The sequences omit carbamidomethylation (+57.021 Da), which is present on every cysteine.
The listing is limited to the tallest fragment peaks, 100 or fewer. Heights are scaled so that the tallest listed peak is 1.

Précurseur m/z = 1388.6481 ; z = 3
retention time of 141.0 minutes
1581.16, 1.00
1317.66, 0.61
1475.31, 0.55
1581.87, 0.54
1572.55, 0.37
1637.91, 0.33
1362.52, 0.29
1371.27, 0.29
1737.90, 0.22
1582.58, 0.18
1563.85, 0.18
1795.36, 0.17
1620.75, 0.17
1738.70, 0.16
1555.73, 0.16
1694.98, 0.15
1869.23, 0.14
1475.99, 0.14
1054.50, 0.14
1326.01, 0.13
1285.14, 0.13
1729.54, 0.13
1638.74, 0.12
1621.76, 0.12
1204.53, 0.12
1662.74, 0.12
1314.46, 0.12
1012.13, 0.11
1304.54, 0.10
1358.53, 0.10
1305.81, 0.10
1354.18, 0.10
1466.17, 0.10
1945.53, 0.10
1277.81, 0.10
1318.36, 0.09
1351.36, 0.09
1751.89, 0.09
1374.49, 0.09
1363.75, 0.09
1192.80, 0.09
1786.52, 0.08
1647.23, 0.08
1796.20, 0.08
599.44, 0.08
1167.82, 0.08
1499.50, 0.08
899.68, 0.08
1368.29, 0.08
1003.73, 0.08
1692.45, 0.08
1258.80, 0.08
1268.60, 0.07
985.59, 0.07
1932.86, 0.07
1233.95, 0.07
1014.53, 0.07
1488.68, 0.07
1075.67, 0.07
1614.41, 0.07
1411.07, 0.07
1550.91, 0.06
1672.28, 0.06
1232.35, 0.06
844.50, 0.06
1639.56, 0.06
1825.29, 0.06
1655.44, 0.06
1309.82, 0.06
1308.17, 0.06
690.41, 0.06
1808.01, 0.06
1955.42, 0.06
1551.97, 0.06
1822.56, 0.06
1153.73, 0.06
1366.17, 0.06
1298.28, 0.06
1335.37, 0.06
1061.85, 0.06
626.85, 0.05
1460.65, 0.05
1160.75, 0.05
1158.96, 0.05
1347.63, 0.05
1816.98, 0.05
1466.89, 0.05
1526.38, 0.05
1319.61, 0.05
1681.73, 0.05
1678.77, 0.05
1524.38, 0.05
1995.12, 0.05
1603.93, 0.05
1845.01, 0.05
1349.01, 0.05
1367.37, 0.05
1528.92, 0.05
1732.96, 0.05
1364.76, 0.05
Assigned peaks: b6 at 690.41, b9-H2O at 985.59, y9 at 1054.50, y18²⁺ at 1075.67, y20²⁺ at 1204.53, y11 at 1304.54, y22²⁺ at 1317.66, b24²⁺ at 1349.01, y25-H2O²⁺ at 1466.17, y25²⁺ at 1475.31, b27²⁺ at 1555.73, y27-H2O²⁺ or y27-NH3²⁺ at 1572.55, y27²⁺ at 1581.16, y28²⁺ at 1637.91, y30²⁺ at 1737.90, b30²⁺ at 1751.89, y31-H2O²⁺ at 1786.52, y31²⁺ at 1795.36, b32²⁺ at 1845.01, y32²⁺ at 1869.23, y33²⁺ at 1932.86
Shortlist:
  LGEQFDSLLPDSEVPER[Deamidated]TEGYEGFYHLMNFEGTVEK: 25%
  LGEQFDSLLPDSEVPERTEGYEGFYHLMN[Deamidated]FEGTVEK: 5%
  something unlisted: 70%
Observed mass: 4162.922 Da

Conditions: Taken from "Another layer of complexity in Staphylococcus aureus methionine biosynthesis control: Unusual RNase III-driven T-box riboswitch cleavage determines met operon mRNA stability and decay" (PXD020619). The sample was taken from Staphylococcus aureus subsp. aureus str. Newman. The sample: strain: Newman; material: cells; medium: chemically defined medium without methionine; treatment: methionine addition after methionine deprivation; dose: 10 mM methionine; time: 60 min after methionine addition; method: Orbitrap Elite, label-free. Peptides were generated by digestion with trypsin. Which fragmentation method? CID. Fragment tolerance: 0.5 m/z.